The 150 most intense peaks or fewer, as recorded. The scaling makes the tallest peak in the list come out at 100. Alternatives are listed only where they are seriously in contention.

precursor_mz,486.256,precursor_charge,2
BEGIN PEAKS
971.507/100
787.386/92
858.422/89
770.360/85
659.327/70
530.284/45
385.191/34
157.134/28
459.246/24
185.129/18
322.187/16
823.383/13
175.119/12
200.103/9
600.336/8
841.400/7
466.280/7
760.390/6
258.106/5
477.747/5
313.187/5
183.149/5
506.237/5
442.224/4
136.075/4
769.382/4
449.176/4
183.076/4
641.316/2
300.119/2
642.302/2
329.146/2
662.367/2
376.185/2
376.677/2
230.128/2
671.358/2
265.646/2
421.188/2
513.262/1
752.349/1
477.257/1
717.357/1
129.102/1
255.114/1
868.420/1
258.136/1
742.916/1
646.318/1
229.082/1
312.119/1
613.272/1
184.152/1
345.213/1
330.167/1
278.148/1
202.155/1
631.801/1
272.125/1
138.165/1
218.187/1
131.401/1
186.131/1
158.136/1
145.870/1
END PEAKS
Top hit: LAQEAHFR (confidence 99%)
Modifications: none; Formula: C43H66N14O12; Intensity explained: 87%; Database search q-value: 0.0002; Precursor neutral mass: 970.497 Da; Stretches of unproven order: none
Fragment assignments: a2 = 157.134; a2 M+1 = 158.136; y1 = 175.119; b2 = 185.129; b2 M+1 = 186.131; AQ internal = 200.103; QE internal = 258.106; y4 2+ = 265.646; b3 = 313.187; y2 = 322.187; AQE internal = 329.146; y5 2+ = 330.167; y6-H2O 2+ = 385.191; y3 = 459.246; p-NH3 2+ = 477.747; b5 = 513.262; y4 = 530.284; y5-H2O = 641.316; y5-NH3 = 642.302; y5 = 659.327; y6-H2O = 769.382; y6-NH3 = 770.360; y6 = 787.386; y7-NH3 = 841.400; y7 = 858.422; p = 971.507

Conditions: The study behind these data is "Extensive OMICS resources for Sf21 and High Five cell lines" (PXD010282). The study's record names Spodoptera frugiperda and Trichoplusia ni. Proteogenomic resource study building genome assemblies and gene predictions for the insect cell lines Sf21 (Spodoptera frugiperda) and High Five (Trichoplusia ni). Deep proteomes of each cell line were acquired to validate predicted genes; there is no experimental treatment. Sample conditions: strain: High Five; material: cells; extract: tryptic peptides, high pH reversed-phase prefractionated; method: MaxQuant Andromeda peak list, HCD FTMS. Digestion protease: trypsin. Where isotope peaks gave a fragment's charge, it was converted to its singly charged m/z.